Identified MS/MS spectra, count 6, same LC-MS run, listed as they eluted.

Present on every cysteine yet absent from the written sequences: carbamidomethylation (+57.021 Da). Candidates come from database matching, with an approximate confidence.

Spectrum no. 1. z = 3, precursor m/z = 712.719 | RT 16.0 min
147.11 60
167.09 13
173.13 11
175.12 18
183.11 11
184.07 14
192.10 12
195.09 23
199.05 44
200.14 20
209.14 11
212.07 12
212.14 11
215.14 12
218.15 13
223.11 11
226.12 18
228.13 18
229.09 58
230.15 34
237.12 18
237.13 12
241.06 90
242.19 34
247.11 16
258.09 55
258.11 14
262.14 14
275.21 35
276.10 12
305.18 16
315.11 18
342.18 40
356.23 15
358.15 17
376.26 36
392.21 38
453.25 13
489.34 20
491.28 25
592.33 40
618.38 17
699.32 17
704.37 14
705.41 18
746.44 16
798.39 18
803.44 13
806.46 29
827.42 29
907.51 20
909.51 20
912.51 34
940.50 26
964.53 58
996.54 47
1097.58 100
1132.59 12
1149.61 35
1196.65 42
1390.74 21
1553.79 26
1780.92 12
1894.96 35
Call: LKNNLYGHVTSYQELTKK [almost certain, 99%]
Order not shown by the fragments: L1-K2, N4-L5, Y6-G7
Interpreted peaks: 147.11: y1 +K, 275.21: y2 +K, 376.26: y3 +T, 489.34: y4 +L, 618.38: y5 +E, 746.44: y6 +Q, 909.51: y7 +Y, 996.54: y8 +S, 1097.58: y9 +T, 1196.65: y10 +V, 1553.79: y13 +YGH, 1780.92: y15 +NL, 1894.96: y16 +N, 242.19: b2 +LK, 356.23: b3 +N, 803.44: b7, 940.50: b8 +H, 453.25: b4-NH3, 912.51: a8, 342.18: internal NNL, 358.15: internal YGH

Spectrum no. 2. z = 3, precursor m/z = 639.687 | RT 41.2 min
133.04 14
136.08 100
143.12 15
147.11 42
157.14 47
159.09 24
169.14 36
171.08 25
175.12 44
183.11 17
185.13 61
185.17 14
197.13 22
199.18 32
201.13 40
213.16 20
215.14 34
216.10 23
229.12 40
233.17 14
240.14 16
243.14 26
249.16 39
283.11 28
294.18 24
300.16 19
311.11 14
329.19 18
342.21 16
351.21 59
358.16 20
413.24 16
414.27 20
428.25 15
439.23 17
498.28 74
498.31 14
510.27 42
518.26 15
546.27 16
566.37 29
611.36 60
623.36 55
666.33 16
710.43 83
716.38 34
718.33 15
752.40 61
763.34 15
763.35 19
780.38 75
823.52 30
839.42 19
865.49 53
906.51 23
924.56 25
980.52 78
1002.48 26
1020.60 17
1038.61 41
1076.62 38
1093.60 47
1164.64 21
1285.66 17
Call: M(ox)YKLNNVNTIVLFGFK [highly likely, 90%]
Order not shown by the fragments: M1-Y2, K3-N5
Interpreted peaks: 147.11: y1 +K, 294.18: y2 +F, 351.21: y3 +G, 498.28: y4 +F, 611.36: y5 +L, 710.43: y6 +V, 823.52: y7 +I, 924.56: y8 +T, 1038.61: y9 +N, 311.11: b2 +M(ox)Y, 666.33: b5 +KLN, 780.38: b6 +N, 1020.60: y9-H2O, 716.38: b6-CH4SO, 763.35: b6-NH3, 283.11: a2, 329.19: internal NTI, 428.25: internal VNTI, 136.08: imm. Y

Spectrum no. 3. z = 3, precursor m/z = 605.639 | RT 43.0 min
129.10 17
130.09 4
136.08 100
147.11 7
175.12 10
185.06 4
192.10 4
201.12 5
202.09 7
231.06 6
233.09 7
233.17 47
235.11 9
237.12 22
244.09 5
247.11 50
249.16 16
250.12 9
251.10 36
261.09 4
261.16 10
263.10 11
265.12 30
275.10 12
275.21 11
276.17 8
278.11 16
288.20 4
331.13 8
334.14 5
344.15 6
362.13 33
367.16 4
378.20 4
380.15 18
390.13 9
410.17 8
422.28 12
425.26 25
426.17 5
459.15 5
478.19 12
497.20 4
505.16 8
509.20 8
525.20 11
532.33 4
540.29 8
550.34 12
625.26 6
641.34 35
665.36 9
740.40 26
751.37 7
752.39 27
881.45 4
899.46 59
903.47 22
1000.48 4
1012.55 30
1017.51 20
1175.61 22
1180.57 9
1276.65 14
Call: LFDYTYIFSDQFKK [almost certain, 99%]
Order not shown by the fragments: L1-F2, D3-Y4
Interpreted peaks: 147.11: y1 +K, 275.21: y2 +K, 422.28: y3 +F, 550.34: y4 +Q, 665.36: y5 +D, 752.39: y6 +S, 899.46: y7 +F, 1012.55: y8 +I, 1175.61: y9 +Y, 1276.65: y10 +T, 261.16: b2 +LF, 129.10: y1-H2O, 130.09: y1-NH3, 532.33: y4-H2O, 881.45: y7-H2O, 233.17: a2, 331.13: internal SDQ, 362.13: internal DYT-H2O, 378.20: internal TYI, 380.15: internal DYT, 426.17: internal FDY, 478.19: internal FSDQ, 136.08: imm. Y
Probable co-eluting peptide: EYDDLYNYVTDHLR, charge 3, m/z 605.94; its peaks: 175.12: y1, 288.20: y2, 425.26: y3, 540.29: y4, 641.34: y5, 740.40: y6, 903.47: y7, 1017.51: y8, 1180.57: y9

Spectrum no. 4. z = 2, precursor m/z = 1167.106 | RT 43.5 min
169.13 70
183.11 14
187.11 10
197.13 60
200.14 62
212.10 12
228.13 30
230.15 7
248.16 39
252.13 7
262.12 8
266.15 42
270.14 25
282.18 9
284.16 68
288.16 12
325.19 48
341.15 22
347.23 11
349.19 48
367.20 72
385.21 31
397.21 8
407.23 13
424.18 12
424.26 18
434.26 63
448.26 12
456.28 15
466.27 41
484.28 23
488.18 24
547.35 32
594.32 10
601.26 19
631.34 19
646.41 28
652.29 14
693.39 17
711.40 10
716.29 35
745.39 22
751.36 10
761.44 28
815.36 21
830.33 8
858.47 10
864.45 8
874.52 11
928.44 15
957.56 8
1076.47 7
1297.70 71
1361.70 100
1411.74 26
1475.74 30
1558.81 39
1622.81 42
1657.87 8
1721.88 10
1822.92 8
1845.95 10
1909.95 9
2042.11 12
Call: NLPVSTVFNPNEM(ox)IDVISVTK [almost certain, 99%]
Order not shown by the fragments: N1-L2, P10-M13, T20-K21
Interpreted peaks: 248.16: y2 +TK, 347.23: y3 +V, 434.26: y4 +S, 547.35: y5 +I, 646.41: y6 +V, 761.44: y7 +D, 874.52: y8 +I, 1361.70: y12, 1475.74: y13 +N, 1622.81: y14 +F, 1721.88: y15 +V, 1822.92: y16 +T, 1909.95: y17 +S, 228.13: b2 +NL, 325.19: b3 +P, 424.26: b4 +V, 711.40: b7 +STV, 858.47: b8 +F, 230.15: y2-H2O, 957.56: y9-CH4SO, 1297.70: y12-CH4SO, 1411.74: y13-CH4SO, 1558.81: y14-CH4SO, 1657.87: y15-CH4SO, 1845.95: y17-CH4SO, 407.23: b4-NH3, 594.32: b6-H2O, 693.39: b7-H2O, 200.14: a2, 266.15: internal PVS-H2O, 270.14: internal VST-H2O, 284.16: internal PVS, 288.16: internal VST, 341.15: internal PNE, 385.21: internal PVST, 484.28: internal PVSTV, 488.18: internal PNEM(ox), 601.26: internal PNEM(ox)I, 631.34: internal PVSTVF, 716.29: internal PNEM(ox)ID

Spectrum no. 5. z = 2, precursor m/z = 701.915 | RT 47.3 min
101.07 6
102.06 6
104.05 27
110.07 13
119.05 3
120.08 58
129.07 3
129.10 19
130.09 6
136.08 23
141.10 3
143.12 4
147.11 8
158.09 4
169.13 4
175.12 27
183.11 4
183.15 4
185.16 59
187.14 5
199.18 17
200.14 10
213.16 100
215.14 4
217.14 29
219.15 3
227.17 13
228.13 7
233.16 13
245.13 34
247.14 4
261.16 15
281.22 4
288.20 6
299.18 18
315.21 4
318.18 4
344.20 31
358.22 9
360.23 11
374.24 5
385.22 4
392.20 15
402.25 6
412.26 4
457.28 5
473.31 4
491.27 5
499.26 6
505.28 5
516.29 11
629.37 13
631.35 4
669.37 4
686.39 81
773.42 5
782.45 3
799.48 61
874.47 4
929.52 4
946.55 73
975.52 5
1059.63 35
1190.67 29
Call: VLMLFLGLNNIR [almost certain, 99%]
Order not shown by the fragments: V1-L2
Interpreted peaks: 175.12: y1 +R, 288.20: y2 +I, 402.25: y3 +N, 516.29: y4 +N, 629.37: y5 +L, 686.39: y6 +G, 799.48: y7 +L, 946.55: y8 +F, 1059.63: y9 +L, 1190.67: y10 +M, 213.16: b2 +VL, 344.20: b3 +M, 457.28: b4 +L, 158.09: y1-NH3, 385.22: y3-NH3, 499.26: y4-NH3, 669.37: y6-NH3, 782.45: y7-NH3, 929.52: y8-NH3, 185.16: a2, 200.14: internal LN-CO, 217.14: internal LM-CO, 228.13: internal LN, 233.16: internal LF-CO, 245.13: internal LM, 261.16: internal LF, 318.18: internal FLG, 358.22: internal LML, 374.24: internal LFL, 392.20: internal MLF, 505.28: internal LMLF, 104.05: imm. M, 120.08: imm. F

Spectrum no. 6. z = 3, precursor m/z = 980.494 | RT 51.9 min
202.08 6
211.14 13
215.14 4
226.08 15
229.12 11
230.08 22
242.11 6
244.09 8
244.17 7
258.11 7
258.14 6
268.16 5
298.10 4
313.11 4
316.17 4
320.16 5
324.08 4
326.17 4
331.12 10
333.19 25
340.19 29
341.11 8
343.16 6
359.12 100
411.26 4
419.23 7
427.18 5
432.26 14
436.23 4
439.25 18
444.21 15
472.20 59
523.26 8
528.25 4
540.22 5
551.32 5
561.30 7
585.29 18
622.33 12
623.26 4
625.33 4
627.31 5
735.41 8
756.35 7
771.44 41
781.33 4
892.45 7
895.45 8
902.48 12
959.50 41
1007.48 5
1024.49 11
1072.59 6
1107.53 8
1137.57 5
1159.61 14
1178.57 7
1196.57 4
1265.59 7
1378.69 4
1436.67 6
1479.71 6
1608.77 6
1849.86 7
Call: (ac)-SNDLINGSILHCLETASLGMPLEVWK [almost certain, 99%]
Order not shown by the fragments: S1-N2, N6-G7, S8-L13, T15-A16, P21-L22, W25-K26
Interpreted peaks: 333.19: y2 +WK, 432.26: y3 +V, 561.30: y4 +E, 771.44: y6 +PL, 902.48: y7 +M, 959.50: y8 +G, 1072.59: y9 +L, 1159.61: y10 +S, 244.09: b2 +(ac)-SN, 359.12: b3 +D, 472.20: b4 +L, 585.29: b5 +I, 756.35: b7 +NG, 1479.71: b13, 1608.77: b14 +E, 316.17: y2-NH3, 226.08: b2-H2O, 341.11: b3-H2O, 1849.86: b17-H2O, 331.12: a3, 444.21: a4, 202.08: internal ND-CO, 211.14: internal PL, 229.12: internal DL, 230.08: internal ND, 258.14: internal GSI, 298.10: internal HC, 340.19: internal PLE, 343.16: internal NDL, 439.25: internal PLEV, 540.22: internal HCLE, 625.33: internal PLEVW

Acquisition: organism=Plasmodium falciparum 3D7. The study asks whether Plasmodium falciparum has a Mediator complex. It identifies interaction partners of the conserved Mediator subunit PfMed31 by co-immunoprecipitation of HA-tagged PfMed31 from parasites, followed by mass spectrometry. Only one pull-down run is deposited. Recorded for this sample: strain: 3D7; genotype: PfMed31 HA-tagged; treatment: bait: PfMed31-HA. Proteolysis: trypsin. Acquisition was done on Q Exactive.